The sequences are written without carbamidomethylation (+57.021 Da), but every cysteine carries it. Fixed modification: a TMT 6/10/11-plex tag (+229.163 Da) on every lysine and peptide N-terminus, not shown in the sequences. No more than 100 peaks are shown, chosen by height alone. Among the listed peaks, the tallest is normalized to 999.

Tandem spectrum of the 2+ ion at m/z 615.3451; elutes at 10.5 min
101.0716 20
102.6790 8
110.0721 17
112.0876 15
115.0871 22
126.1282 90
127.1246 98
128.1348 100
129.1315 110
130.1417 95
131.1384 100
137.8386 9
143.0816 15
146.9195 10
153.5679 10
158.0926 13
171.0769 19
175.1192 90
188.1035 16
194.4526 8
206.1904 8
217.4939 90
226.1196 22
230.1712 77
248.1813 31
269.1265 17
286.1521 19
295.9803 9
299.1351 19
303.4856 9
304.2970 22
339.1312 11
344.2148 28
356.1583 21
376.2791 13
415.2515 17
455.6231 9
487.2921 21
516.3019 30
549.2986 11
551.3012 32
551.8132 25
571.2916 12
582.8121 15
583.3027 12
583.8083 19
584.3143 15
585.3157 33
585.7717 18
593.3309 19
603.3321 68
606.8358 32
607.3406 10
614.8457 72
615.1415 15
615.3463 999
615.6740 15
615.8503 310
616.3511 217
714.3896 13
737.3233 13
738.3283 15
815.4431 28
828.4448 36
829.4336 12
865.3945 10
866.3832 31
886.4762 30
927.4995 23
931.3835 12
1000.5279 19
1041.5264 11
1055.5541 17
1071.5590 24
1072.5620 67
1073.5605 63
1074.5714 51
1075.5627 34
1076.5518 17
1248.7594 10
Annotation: 615.3463 (prec^2), 615.8503 (prec^2 isotope), 616.3511 (prec^2 2nd isotope), 129.1315 (reporter), 131.1384 (reporter), 128.1348 (reporter), 127.1246 (reporter), 130.1417 (reporter), 175.1192 (y1), 126.1282 (reporter), 230.1712 (tag ion), 603.3321 (b4), 828.4448 (b6), 585.3157 (b4-H2O), 606.8358 (prec-NH3^2), 516.3019 (b3), 886.4762 (y8), 344.2148 (b1), 815.4431 (y7), 101.0716 (immonium Q), 286.1521 (y2-NH3), 415.2515 (b2), 112.0876 (immonium R-NH3), 714.3896 (y6), 158.0926 (y1-NH3), 607.3406 (prec-NH3^2 isotope)
Best hit: NATSPQVQR, probability 99%
Mass error: +2.4 ppm
Explained intensity: 70%

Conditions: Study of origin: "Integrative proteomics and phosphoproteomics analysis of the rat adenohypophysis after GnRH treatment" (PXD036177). Species sampled: Rattus norvegicus. Sample details: material: adenohypophysis; multiplexed conditions: negative control and GnRH (gonadorelin) treated. enzyme=trypsin. Acquisition details: instrument Q Exactive HF, fragmentation HCD.